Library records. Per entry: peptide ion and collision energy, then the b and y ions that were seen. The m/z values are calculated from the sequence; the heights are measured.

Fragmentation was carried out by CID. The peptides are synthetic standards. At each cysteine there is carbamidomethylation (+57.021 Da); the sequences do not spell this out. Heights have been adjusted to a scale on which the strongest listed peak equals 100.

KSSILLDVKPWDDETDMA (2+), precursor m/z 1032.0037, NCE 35
416.25: 4 b4
437.17: 1 y4
492.81: 2 b9 2+
529.33: 6 b5
541.33: 2 b10 2+
566.21: 3 y5
604.25: 2 y10 2+
642.42: 20 b6
653.78: 2 y11 2+
681.24: 3 y6
691.89: 2 b12 2+
711.30: 2 y12 2+
749.40: 12 b13 2+
757.45: 61 b7
767.84: 3 y13 2+
796.27: 14 y7
813.92: 6 b14 2+
824.38: 5 y14 2+
856.51: 53 b8
864.45: 3 b15 2+
880.92: 5 y15 2+
921.96: 78 b16 2+
924.44: 6 y16 2+
967.96: 5 y17 2+
982.35: 8 y8
984.61: 57 b9
987.48: 100 b17 2+
1079.40: 63 y9
1081.66: 9 b10
1207.49: 28 y10
1267.74: 5 b11
1306.56: 52 y11
1382.77: 15 b12
1421.59: 20 y12
1497.79: 7 b13
1534.67: 11 y13
1626.84: 2 b14
1647.76: 5 y14
1760.84: 2 y15
1847.87: 1 y16
1934.91: 2 y17

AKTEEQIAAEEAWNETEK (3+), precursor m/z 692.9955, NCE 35
276.16: 4 y2
377.20: 16 y3
400.71: 7 b7 2+
403.69: 5 y6 2+
430.23: 2 b4
436.23: 9 b8 2+
439.21: 5 y7 2+
471.75: 13 b9 2+
503.73: 5 y8 2+
506.25: 16 y4
536.27: 22 b10 2+
559.27: 9 b5
568.25: 6 y9 2+
600.79: 67 b11 2+
603.77: 9 y10 2+
620.29: 56 y5
636.31: 53 b12 2+
639.29: 6 y11 2+
687.33: 2 b6
729.35: 39 b13 2+
759.86: 1 y13 2+
786.37: 24 b14 2+
800.41: 13 b7
806.37: 100 y6
850.89: 29 b15 2+
871.45: 19 b8
877.41: 38 y7
901.42: 19 b16 2+
939.42: 2 y16 2+
942.49: 14 b9
965.94: 35 b17 2+
1006.45: 18 y8
1071.53: 8 b10
1135.49: 7 y9
1200.57: 3 b11
1206.53: 5 y10
1271.61: 4 b12
1277.56: 1 y11

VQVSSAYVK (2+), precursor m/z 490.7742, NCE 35
228.13: 47 b2
327.20: 14 b3
409.24: 2 y3
414.23: 2 b4
441.24: 8 y8 2+
480.28: 2 y4
567.31: 5 y5
654.35: 37 y6
735.37: 2 b7
753.41: 100 y7
834.44: 2 b8
881.47: 1 y8

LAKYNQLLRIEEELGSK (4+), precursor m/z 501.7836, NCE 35
157.12: 4 b3 2+
185.13: 9 b2
202.63: 2 y4 2+
291.17: 15 y3
295.67: 5 b5 2+
313.22: 1 b3
331.67: 3 y6 2+
359.70: 18 b6 2+
367.56: 2 b9 3+
391.89: 3 y10 3+
396.19: 1 y7 2+
404.25: 13 y4
405.25: 5 b10 3+
416.24: 20 b7 2+
429.58: 10 y11 3+
448.27: 8 b11 3+
472.78: 12 b8 2+
476.29: 3 b4
491.28: 6 b12 3+
510.28: 2 y13 3+
530.79: 14 y9 2+
533.29: 6 y5
534.29: 9 b13 3+
550.83: 4 b9 2+
571.99: 4 b14 3+
587.33: 100 y10 2+
590.33: 6 b5
591.00: 3 b15 3+
607.37: 88 b10 2+
631.01: 77 y16 3+
643.87: 99 y11 2+
662.34: 4 y6
671.90: 5 b11 2+
707.90: 13 y12 2+
718.39: 8 b6
736.42: 7 b12 2+
791.38: 1 y7
800.94: 21 b13 2+
831.47: 2 b7
857.48: 2 b14 2+